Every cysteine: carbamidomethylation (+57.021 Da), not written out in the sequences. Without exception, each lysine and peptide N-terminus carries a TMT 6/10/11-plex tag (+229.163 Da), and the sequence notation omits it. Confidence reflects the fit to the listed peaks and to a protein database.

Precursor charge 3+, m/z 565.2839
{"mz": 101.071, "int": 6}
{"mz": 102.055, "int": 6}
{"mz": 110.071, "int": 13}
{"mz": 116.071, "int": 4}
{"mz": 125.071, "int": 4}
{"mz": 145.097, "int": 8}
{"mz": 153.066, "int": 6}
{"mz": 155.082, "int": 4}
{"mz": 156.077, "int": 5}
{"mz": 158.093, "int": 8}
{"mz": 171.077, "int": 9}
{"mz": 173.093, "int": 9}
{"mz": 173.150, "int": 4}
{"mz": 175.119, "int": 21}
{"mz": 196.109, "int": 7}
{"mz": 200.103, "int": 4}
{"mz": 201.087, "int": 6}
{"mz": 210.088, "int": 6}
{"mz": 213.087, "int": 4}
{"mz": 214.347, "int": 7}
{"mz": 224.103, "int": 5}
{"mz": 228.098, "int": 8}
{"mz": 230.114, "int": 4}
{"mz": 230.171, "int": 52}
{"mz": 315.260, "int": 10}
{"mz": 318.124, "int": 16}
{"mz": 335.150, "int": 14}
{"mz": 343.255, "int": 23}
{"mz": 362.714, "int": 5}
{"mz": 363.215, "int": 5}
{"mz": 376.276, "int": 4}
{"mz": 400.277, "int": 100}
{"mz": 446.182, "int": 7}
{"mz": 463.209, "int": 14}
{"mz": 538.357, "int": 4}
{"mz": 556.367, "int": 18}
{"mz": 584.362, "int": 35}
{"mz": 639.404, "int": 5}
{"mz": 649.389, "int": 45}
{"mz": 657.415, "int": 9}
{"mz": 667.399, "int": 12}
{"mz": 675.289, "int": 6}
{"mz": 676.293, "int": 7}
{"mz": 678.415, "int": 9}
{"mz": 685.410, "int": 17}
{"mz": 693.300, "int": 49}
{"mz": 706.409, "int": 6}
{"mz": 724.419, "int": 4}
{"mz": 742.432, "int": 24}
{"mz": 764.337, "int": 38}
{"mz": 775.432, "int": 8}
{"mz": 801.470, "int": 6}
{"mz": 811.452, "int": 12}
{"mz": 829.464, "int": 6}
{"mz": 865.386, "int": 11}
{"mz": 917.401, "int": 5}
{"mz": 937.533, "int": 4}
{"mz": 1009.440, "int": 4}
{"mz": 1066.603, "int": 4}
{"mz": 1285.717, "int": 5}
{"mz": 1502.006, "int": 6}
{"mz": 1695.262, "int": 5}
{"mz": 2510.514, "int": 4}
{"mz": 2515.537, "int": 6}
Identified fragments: y1 +R 175.12, y2 +C 335.15, y3 +Q 463.21, y5 +ET 693.30, y6 +A 764.34, y7 +T 865.39, y9 +GS 1009.44, b1 +L 343.26, b2 +G 400.28, b4 +PS 584.36, b5 +T 685.41, b6 +G 742.43, b7 +S 829.46, y1-17 158.09, y2-17 318.12, y3-17 446.18, y5-18 675.29, b5-18 667.40, b6-18 724.42, b7-18 811.45, a1 315.26, a4 556.37, a5 657.42, a7 801.47, int(TA-28) 145.10, int(GP) 155.08, int(TA) 173.09, int(AE) 201.09, int(TQ) 230.11, immonium Q 101.07, immonium E 102.06, intact tag 230.17
Suggested sequence: LGPSTGSTAETQCR (99%)
Mods: only the fixed ones
Calculated monoisotopic mass: 1692.8304 Da
Matched intensity: 72%
Backbone bonds with an ion: 11 of 13
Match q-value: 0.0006
Source protein: Zinc finger CCCH domain-containing protein 13 (ZC3H13, Q5T200)
Species: Homo sapiens

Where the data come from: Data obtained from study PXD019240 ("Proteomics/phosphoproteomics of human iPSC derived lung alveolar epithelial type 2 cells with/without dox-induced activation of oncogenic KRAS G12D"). The origin of the sample is Homo sapiens. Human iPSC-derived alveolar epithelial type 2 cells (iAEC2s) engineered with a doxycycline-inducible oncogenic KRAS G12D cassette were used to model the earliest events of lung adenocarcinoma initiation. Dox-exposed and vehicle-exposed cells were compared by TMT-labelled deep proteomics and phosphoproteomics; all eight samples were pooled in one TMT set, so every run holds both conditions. Recorded for this sample: strain: iPSC line with NKX2-1 GFP and SFTPC tdTomato reporters; material: iPSC-derived alveolar epithelial type 2 cells; genotype: doxycycline-inducible KRAS G12D in AAVS1; extract: whole proteome; tmt mix: doxycycline vs vehicle. Protease used: trypsin. What were the spectra measured on? Q Exactive HF-X. These are deconvoluted peaks, so an ion of higher charge, the precursor included, can appear at its 1+ m/z.